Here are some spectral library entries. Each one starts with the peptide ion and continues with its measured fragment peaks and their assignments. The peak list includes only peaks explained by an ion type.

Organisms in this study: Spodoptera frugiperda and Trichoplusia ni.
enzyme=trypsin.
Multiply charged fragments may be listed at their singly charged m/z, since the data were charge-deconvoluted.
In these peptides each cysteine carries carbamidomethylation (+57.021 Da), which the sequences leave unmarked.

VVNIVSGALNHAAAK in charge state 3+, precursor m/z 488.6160
(1038.569,624) (y11)
(939.501,999) (y10)
(922.479,51) (y10-NH3)
(852.469,332) (y9)
(795.449,54) (y8)
(724.413,111) (y7)
(611.327,120) (y6)
(497.286,75) (y5)
(327.201,118) (int. VNI)
(313.187,165) (b3)
(214.119,85) (int. AAA)
(200.139,451) (y2-H2O)
(199.144,169) (b2)
(171.150,449) (a2)
How sure: 99%

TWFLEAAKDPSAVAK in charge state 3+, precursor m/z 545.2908
(1532.813,108) (y14)
(1515.786,55) (y14-NH3)
(1346.734,999) (y13)
(1199.666,246) (y12)
(1086.581,369) (y11)
(957.538,282) (y10)
(886.501,146) (y9)
(815.463,167) (y8)
(687.369,148) (y7)
(669.356,39) (y7-H2O)
(572.341,344) (y6)
(534.792,40) (y11-H2O++)
(461.243,35) (int. FLEA)
(390.203,69) (int. FLE)
(288.135,302) (b2)
(261.161,72) (int. FL)
(260.140,513) (a2)
(233.165,138) (int. FL-CO)
(218.150,102) (y2)
(200.140,34) (y2-H2O)
(159.092,88) (imm(W))
(147.113,70) (y1)
(129.103,84) (y1-H2O)
(120.081,61) (imm(F))
How sure: 99%

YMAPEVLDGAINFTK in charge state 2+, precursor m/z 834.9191
(1374.722,89) (y13)
(1303.687,877) (y12)
(1206.637,338) (y11)
(1188.628,66) (y11-H2O)
(1077.594,550) (y10)
(978.522,999) (y9)
(865.447,683) (y8)
(750.418,594) (y7)
(652.351,229) (y12++)
(509.273,240) (y4)
(397.208,92) (int. APEV)
(395.231,103) (y3)
(366.150,68) (b3)
(326.170,499) (int. PEV)
(298.140,128) (int. APE)
(295.111,665) (b2)
(267.117,863) (a2)
(227.103,637) (int. PE)
(199.109,260) (int. PE-CO)
(169.097,72) (int. AP)
(147.113,60) (y1)
(136.076,138) (imm(Y))
How sure: 99%

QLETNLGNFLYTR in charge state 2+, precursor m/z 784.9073
(1440.743,34) (y12)
(1327.664,999) (y11)
(1310.646,139) (y11-NH3)
(1198.623,754) (y10)
(1097.581,548) (y9)
(983.533,478) (y8)
(853.422,67) (y7-NH3)
(813.430,135) (y6)
(699.382,172) (y5)
(682.345,110) (b6-NH3)
(569.261,34) (b5-NH3)
(552.314,137) (y4)
(455.220,76) (b4-NH3)
(454.229,65) (b4-H2O)
(439.230,204) (y3)
(371.194,80) (b3)
(354.167,136) (b3-NH3)
(353.184,111) (b3-H2O)
(276.167,83) (y2)
(242.151,137) (b2)
(225.123,143) (b2-NH3)
(224.140,130) (b2-H2O)
(214.155,327) (a2)
(175.119,119) (y1)
(120.081,110) (imm(F))
How sure: 99%